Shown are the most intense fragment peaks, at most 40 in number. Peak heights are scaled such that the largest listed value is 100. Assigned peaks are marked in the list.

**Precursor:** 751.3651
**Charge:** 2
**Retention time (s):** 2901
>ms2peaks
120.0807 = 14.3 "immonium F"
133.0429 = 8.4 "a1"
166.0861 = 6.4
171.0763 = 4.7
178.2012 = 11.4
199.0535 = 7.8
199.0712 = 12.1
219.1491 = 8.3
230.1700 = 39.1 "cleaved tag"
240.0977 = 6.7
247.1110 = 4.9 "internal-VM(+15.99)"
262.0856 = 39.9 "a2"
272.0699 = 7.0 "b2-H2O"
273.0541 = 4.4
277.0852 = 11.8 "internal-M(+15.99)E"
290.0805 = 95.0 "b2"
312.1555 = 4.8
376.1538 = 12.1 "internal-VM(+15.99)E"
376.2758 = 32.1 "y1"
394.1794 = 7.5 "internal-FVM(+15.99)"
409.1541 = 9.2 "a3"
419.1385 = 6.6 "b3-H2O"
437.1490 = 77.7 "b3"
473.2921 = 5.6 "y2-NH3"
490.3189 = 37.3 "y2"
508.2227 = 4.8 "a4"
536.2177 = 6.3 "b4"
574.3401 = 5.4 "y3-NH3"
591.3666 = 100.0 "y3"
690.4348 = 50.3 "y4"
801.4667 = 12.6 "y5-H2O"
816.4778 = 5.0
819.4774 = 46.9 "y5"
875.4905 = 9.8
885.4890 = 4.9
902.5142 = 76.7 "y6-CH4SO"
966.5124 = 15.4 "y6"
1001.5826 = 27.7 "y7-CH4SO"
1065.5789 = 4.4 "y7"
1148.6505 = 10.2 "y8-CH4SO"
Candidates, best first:
1. C(+57.02)EFVM(+15.99)EVTNK(+229.16), probability 99%
Precursor error: +0.1 ppm | Organism: Mus musculus | Observed mass: 1500.716 Da

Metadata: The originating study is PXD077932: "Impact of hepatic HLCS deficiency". This one is from Mus musculus. Recorded for this sample: run type: fraction series; material: liver; genotype: Hlcs floxed; time: 24 h fasted; tmt mix: eGFP-injected control and iCre-injected Hlcs liver knockout; fraction: 12. Proteins were subjected to digestion with trypsin. The measurements used Orbitrap Fusion Lumos as the mass spectrometer and HCD for fragmentation.